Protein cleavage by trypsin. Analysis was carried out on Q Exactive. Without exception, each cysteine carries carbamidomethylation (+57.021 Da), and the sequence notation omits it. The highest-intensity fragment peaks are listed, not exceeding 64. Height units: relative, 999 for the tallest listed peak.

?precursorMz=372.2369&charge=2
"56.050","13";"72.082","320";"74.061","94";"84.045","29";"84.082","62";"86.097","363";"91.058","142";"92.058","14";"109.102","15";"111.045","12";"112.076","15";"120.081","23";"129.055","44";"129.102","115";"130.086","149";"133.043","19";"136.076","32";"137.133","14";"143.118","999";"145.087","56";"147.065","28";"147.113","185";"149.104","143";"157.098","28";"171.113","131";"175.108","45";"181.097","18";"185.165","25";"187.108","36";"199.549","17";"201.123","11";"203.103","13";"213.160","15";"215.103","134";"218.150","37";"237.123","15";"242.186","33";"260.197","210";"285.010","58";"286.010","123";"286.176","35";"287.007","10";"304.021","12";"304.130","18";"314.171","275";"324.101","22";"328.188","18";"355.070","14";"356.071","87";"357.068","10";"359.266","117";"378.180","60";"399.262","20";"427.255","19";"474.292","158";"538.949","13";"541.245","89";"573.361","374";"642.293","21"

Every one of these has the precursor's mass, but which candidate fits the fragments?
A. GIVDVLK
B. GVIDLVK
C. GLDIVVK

A; GIVDVLK.

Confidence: 0.99
Labelled peaks: 143.118 is a2; 573.361 is y5; 86.097 is imm. L/I; 72.082 is imm. V; 314.171 is internal VDV; 260.197 is y2; 147.113 is y1; 474.292 is y4; 130.086 is y1-NH3; 215.103 is internal VD; 171.113 is b2; 359.266 is y3; 129.102 is y1-H2O; 84.082 is imm. K-NH3; 187.108 is internal VD-CO; 242.186 is a3; 185.165 is internal IV-CO; 427.255 is internal IVDV; 328.188 is internal IVD; 213.160 is internal IV